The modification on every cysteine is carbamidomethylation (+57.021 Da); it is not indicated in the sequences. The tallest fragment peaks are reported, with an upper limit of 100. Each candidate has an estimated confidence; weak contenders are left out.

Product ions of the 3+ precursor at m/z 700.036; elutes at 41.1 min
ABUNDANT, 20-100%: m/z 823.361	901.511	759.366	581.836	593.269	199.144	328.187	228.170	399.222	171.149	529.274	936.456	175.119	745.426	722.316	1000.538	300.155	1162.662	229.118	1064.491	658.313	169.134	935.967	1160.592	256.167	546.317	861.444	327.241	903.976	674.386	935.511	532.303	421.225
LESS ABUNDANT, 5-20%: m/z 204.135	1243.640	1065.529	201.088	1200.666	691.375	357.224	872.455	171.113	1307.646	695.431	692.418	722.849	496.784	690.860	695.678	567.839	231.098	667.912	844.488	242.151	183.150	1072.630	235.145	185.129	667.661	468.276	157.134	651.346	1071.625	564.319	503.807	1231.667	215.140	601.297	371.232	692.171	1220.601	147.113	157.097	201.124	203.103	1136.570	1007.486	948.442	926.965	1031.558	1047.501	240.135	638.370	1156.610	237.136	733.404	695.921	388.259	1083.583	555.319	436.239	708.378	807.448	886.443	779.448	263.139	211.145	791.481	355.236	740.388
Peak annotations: 175.119 (y1 +R) | 421.225 (y3 +VM(+15.99)) | 593.269 (y5 +GD) | 722.316 (y6 +E) | 823.361 (y7 +T) | 936.456 (y8 +I) | 1007.486 (y9 +A) | 1220.601 (y12 +GVG) | 1307.646 (y13 +S) | 722.849 (y14++ +H) | 886.443 (y17++ +EVV) | 935.967 (y18++ +V) | 228.170 (b2 +VK) | 327.241 (b3 +V) | 791.481 (b7) | 468.276 (b9++ +SG) | 546.317 (b11++ +VG) | 1162.662 (b12 +A) | 581.836 (b12++) | 638.370 (b13++ +I) | 357.224 (y3-CH4SO) | 529.274 (y5-CH4SO) | 759.366 (y7-CH4SO) | 872.455 (y8-CH4SO) | 1243.640 (y13-CH4SO) | 903.976 (y18-CH4SO++) | 926.965 (y18-H2O++) | 211.145 (b2-NH3) | 242.151 (int(GAI)) | 328.187 (int(VEV))
Peptide call: VKVEVVHSGVGAITEGDVM(+15.99)R
Chance of being right: 99%
Elemental formula: C89H152N26O30S
Cleavages seen: 13 of 19
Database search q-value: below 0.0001
Protein's organism: Myxococcus xanthus
Neutral mass: 2097.086 Da
Order not shown by the fragments: V1-K2, E4-V6, V10-G11, G16-D17, V18-M19

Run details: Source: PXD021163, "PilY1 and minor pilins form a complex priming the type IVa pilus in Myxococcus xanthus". The sample derives from Myxococcus xanthus DK 1622. Experimental condition: strain: DK1622 derivative. Cleaved with trypsin. Spectrometer: Q Exactive.